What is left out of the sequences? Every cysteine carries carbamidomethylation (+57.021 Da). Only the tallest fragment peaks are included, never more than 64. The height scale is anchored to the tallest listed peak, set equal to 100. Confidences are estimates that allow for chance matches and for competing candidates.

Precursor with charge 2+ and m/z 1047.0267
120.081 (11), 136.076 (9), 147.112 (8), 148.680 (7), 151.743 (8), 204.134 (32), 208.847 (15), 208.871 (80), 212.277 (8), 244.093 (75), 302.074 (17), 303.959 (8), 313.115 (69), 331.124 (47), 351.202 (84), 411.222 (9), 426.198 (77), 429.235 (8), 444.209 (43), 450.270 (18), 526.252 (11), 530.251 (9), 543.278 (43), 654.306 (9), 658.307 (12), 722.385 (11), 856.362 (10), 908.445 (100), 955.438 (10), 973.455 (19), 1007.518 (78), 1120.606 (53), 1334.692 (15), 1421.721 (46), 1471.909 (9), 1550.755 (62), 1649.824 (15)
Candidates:
- NESLVESDVIVGENSAVFGK | almost certain
PTMs: none; Precursor mass error: +3.1 ppm; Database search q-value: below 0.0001; Order not shown by the fragments: N1-E2, D8-V9, G12-E13, N14-A16
Annotation:
y9	908.445
y3	351.202
y10	1007.518
b4-H2O	426.198
b2	244.093
b3-H2O	313.115
y15	1550.755
y11	1120.606
b3	331.124
y14	1421.721
b5	543.278
b4	444.209
y2	204.134
b9	973.455
y4	450.270
y16	1649.824
y13	1334.692
imm F	120.081
y7	722.385
b5-NH3	526.252
b9-H2O	955.438
b8-H2O	856.362
b6-H2O	654.306
int(ESLV)	429.235
y1	147.112

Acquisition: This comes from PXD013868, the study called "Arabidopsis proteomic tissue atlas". The biological material was derived from Arabidopsis thaliana. Atlas of the proteome and phosphoproteome of 30 tissues of Arabidopsis thaliana Col-0, with protein complex profiling by size-exclusion chromatography in leaf, flower and root, and a seed protein chase experiment with cycloheximide or MG132 over 8 to 24 h. Each sample was deeply fractionated offline, so runs are fractions of samples. Tissues homogenized, trypsin digested; full proteome fractionated by hydrophilic strong anion exchange (24 fractions), phosphopeptides IMAC-enriched and basic RP fractionated; native SEC (Superose 6, 80 fractions); DDA on Q Exactive HF. Recorded for this sample: strain: Columbia-0; genotype: wild type. The proteins underwent trypsin digestion. MS/MS on Q Exactive HF, fragmentation by HCD.